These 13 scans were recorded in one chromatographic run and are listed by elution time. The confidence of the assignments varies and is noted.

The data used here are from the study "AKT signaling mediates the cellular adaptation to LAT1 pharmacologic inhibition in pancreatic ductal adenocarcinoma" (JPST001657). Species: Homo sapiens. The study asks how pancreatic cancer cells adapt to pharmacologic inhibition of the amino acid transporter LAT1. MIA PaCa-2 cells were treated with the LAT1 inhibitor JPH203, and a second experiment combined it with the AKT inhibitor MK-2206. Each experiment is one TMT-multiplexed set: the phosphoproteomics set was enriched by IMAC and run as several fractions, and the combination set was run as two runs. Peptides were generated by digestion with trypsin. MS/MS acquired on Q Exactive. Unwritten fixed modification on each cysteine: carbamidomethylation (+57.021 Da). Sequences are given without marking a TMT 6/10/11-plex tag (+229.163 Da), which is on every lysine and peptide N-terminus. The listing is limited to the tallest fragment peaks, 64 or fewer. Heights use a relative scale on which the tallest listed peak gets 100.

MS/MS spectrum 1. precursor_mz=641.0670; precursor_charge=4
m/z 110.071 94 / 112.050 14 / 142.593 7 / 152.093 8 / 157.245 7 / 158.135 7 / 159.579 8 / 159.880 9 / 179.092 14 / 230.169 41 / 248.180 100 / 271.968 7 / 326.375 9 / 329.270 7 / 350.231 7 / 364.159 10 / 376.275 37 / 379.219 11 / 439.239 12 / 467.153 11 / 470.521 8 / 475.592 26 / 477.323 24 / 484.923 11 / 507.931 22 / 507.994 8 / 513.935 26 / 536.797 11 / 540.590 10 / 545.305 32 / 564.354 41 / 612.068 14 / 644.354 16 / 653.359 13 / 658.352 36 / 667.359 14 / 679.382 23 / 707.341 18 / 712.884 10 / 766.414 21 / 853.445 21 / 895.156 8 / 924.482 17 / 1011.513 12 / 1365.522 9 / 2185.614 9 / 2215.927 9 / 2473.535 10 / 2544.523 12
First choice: none found

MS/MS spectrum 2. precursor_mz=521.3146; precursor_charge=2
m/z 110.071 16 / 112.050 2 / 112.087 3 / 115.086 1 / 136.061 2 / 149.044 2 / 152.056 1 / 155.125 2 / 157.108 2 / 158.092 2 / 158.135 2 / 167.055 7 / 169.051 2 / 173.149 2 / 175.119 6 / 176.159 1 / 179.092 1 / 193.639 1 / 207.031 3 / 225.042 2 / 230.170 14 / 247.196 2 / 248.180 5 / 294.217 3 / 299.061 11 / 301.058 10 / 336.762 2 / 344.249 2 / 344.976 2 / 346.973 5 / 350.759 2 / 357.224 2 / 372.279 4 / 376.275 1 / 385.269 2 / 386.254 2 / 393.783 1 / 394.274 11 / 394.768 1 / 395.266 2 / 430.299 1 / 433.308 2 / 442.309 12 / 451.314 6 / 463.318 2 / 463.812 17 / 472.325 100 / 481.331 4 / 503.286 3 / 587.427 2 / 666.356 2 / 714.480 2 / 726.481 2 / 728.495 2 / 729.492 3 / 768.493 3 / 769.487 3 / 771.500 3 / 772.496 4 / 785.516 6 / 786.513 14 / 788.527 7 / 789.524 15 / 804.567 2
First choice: unidentified

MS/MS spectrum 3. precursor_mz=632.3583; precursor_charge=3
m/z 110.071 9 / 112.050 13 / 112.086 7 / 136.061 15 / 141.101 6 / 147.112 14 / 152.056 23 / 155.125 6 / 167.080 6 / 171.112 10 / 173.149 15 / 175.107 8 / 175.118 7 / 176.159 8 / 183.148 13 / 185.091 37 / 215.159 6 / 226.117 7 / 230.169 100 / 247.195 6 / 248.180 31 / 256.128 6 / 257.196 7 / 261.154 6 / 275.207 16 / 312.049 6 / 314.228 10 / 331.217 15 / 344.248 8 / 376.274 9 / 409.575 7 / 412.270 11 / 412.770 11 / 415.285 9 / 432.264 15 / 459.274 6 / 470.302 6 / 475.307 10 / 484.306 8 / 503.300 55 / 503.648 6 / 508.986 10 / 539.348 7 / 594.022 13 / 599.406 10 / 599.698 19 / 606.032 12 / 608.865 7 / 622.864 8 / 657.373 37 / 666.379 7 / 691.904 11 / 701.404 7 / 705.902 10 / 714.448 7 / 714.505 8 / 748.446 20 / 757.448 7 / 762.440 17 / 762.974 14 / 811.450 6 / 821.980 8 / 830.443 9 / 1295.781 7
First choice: not identified

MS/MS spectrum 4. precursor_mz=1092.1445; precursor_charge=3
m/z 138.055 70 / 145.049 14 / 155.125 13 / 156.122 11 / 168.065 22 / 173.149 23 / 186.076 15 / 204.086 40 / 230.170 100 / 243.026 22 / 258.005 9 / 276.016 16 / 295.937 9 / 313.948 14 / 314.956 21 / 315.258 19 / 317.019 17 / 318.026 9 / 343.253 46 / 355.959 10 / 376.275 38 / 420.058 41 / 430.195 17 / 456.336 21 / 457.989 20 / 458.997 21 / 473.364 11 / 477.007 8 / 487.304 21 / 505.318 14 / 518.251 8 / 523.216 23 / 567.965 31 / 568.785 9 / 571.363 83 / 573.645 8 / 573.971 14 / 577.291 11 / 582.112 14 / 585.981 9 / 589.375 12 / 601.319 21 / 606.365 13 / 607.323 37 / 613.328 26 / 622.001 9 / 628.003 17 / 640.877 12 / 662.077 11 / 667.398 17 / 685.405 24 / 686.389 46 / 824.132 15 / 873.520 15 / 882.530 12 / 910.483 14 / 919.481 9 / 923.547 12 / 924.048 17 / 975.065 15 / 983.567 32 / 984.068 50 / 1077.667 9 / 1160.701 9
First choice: unassigned

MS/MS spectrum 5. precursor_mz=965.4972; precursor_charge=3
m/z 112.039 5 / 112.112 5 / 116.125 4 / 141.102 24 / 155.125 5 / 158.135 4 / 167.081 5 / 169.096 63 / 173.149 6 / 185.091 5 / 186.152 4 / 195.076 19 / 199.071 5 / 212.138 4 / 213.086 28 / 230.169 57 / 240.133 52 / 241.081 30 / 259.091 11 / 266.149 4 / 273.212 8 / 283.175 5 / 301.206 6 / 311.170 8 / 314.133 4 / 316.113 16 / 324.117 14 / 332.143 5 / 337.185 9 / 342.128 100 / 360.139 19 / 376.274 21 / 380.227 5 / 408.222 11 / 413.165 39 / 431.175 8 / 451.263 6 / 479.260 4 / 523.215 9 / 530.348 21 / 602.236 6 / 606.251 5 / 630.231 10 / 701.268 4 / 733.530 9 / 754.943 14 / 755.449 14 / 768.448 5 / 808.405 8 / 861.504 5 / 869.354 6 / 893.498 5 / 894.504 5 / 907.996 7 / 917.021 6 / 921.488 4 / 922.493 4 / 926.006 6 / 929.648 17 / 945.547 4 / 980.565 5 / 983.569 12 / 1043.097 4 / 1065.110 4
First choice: unassigned

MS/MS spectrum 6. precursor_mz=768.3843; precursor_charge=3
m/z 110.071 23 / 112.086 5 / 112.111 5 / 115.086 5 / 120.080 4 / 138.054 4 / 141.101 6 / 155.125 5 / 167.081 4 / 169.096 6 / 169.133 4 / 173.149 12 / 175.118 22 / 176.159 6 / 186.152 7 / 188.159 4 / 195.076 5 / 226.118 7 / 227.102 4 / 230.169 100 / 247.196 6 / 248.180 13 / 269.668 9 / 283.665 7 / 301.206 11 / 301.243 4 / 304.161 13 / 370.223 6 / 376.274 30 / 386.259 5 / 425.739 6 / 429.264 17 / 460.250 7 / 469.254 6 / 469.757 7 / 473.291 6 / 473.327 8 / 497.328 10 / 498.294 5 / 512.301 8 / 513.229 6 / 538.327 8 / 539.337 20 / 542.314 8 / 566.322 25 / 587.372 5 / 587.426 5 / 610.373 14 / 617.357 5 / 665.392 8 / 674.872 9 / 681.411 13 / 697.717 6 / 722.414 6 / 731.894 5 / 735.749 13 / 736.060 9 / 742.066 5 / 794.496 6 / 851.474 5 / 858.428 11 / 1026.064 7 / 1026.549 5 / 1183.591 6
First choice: unknown

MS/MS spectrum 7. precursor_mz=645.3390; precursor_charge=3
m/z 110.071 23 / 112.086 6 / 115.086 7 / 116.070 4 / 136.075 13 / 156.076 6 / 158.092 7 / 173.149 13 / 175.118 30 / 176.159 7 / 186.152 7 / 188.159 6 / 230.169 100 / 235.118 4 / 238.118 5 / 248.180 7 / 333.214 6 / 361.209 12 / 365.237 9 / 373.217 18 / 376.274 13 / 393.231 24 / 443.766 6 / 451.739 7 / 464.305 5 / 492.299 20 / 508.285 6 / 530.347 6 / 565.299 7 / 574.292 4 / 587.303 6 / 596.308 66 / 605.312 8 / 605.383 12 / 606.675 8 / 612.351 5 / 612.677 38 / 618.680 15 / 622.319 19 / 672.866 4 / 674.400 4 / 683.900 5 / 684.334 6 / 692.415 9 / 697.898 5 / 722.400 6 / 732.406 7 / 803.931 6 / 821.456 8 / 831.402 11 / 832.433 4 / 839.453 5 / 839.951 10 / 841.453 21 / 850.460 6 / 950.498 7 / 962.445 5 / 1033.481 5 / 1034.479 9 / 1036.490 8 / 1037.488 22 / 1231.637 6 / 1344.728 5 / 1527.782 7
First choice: unassigned

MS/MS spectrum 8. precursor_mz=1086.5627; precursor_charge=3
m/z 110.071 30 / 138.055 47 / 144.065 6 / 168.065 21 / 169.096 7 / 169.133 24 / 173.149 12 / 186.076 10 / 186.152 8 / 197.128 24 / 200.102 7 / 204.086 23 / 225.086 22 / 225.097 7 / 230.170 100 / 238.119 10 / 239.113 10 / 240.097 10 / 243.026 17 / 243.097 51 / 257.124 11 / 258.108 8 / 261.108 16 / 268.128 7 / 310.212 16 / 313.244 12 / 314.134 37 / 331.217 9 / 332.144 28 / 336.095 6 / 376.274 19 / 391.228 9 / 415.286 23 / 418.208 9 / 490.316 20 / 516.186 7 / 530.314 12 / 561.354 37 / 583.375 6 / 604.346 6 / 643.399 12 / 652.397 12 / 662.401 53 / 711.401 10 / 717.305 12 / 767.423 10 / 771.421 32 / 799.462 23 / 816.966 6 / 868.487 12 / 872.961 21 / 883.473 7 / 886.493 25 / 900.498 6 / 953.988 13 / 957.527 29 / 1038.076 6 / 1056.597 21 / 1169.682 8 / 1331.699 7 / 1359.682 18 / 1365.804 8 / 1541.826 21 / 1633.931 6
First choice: unassigned

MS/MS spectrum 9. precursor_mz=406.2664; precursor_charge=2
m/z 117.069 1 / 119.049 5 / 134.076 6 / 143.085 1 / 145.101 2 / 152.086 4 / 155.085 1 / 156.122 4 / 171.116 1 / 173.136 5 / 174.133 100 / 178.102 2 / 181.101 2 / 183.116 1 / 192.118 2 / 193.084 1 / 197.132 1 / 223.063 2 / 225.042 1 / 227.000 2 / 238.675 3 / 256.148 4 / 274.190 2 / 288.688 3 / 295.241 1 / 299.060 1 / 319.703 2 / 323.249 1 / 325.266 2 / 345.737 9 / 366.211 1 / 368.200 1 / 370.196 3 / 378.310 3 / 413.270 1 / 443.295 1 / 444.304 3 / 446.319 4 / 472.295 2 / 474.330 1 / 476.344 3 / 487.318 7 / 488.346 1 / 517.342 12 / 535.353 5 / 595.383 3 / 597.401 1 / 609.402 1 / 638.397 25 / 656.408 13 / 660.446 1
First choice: no confident match

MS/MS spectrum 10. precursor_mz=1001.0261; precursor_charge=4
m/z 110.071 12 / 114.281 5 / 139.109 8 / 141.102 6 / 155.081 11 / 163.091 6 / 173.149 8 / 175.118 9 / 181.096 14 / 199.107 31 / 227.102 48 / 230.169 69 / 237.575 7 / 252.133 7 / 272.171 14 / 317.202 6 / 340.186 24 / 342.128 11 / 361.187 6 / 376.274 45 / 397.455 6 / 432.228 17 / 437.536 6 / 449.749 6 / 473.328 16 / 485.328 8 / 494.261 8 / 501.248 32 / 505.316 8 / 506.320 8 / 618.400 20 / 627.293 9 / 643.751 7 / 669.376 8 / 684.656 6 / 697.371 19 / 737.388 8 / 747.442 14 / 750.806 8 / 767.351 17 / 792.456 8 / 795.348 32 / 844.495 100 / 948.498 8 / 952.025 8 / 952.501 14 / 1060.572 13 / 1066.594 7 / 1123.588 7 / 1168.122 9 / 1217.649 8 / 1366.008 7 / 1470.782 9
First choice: SDS[Phospho]PVPTAPTSGGPKPSTASAVPELATDPELEK [strong]
Ion assignments:
tag ion	230.169
b1	317.202
internal PEL	340.186
internal DPE	342.128
y1	376.274
b2	432.228
b3-H3PO4	501.248
y2	505.316
y3	618.400
internal PELATD	627.293
b5-H3PO4	697.371
y4	747.442
a5	767.351
b5	795.348
y5	844.495
y7	1060.572
y11	1470.782

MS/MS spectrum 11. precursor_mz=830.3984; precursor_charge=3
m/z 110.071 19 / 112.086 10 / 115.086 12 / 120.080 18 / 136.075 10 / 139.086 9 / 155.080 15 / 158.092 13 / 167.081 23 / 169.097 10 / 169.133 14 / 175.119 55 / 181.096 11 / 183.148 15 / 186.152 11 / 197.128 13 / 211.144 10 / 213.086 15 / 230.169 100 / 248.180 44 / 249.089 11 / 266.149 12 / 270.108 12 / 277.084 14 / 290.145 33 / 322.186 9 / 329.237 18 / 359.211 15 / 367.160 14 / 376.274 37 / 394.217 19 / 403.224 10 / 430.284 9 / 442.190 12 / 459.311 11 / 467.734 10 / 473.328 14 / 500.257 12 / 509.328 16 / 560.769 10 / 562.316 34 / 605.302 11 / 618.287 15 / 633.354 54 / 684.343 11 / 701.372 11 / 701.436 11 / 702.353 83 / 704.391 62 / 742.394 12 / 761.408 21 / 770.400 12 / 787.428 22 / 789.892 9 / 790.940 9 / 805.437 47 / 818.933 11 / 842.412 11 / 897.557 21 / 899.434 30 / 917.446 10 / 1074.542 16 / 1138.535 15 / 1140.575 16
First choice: unassigned

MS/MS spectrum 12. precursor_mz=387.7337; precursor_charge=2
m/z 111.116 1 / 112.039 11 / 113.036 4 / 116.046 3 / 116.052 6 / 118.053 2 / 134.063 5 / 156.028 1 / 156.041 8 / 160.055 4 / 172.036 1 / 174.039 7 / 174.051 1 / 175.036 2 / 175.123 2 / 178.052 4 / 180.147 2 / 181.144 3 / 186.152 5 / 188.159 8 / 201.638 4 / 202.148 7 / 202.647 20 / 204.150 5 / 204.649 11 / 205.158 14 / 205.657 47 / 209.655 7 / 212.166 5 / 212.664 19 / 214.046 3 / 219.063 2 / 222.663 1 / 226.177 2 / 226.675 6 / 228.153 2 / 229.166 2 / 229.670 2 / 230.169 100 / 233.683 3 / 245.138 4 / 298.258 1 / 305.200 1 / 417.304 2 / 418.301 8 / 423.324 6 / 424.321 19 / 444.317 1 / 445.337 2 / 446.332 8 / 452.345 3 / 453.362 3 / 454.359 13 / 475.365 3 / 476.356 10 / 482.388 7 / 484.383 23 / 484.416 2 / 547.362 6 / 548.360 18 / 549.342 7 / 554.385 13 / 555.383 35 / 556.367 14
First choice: unknown

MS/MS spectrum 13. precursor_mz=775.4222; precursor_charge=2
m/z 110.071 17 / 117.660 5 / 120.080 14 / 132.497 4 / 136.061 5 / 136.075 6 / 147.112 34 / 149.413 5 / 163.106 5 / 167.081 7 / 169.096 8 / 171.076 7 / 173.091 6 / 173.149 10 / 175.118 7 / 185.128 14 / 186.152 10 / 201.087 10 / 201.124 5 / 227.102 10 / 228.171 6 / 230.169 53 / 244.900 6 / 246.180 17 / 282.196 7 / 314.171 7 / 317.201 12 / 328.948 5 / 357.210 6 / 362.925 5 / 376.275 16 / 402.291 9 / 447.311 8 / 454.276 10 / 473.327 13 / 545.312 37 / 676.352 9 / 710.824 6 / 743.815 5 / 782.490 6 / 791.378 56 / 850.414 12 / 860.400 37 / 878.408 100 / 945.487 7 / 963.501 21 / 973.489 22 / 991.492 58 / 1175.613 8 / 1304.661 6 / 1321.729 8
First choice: no confident match